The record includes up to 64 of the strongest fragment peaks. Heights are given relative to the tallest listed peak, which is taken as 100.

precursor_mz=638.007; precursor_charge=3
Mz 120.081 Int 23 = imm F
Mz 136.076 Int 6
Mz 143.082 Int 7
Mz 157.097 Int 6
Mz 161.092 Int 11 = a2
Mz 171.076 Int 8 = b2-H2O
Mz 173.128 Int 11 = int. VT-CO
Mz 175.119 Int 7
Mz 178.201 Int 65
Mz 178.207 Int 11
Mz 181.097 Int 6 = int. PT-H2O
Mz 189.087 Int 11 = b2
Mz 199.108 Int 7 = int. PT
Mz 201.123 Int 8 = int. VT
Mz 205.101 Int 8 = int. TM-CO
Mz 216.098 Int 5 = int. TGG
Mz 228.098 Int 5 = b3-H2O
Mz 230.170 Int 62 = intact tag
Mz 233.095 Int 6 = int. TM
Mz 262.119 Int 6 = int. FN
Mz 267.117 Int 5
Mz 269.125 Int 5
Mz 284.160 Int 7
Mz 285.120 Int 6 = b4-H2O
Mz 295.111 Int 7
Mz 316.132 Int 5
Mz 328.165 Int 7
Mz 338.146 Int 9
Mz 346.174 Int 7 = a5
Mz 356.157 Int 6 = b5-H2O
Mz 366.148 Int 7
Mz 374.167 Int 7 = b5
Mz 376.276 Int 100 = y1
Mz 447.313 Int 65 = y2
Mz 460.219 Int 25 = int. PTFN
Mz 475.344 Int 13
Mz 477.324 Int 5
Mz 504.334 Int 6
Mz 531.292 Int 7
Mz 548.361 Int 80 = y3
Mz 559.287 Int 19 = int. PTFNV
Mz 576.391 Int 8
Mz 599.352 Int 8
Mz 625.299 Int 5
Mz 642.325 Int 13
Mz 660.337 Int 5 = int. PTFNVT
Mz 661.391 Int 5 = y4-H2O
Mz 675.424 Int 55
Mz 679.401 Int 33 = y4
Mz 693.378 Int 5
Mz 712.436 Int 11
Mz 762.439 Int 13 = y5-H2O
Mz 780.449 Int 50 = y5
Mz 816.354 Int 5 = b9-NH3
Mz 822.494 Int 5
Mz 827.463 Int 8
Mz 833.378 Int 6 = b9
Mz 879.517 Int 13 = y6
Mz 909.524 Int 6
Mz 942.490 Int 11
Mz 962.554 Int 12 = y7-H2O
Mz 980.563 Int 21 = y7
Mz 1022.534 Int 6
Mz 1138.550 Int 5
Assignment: STGGAPTFNVTVTMTAK[TMT6plex]
Estimated confidence: firm
Also possible: none close
PTMs: a TMT 6/10/11-plex tag on K17
Elemental formula: C80[13C]4H139N20[15N]O27S
Bond coverage: 10 of 16
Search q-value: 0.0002
Protein: Profilin-1 (Pfn1, P62962)
Position in protein: 92-108
Order not fixed by the main ion series: S1-T2, G3-A5, P6-N9

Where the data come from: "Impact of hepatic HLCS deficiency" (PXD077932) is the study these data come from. Sample origin: Mus musculus. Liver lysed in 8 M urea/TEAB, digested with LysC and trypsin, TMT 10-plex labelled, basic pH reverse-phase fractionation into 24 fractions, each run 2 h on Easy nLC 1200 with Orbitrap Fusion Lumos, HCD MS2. Sample details: run type: fraction series; material: liver; genotype: Hlcs floxed; time: 24 h fasted; tmt mix: eGFP-injected control and iCre-injected Hlcs liver knockout; fraction: 2. Digested with trypsin. Instrument: Orbitrap Fusion Lumos, HCD.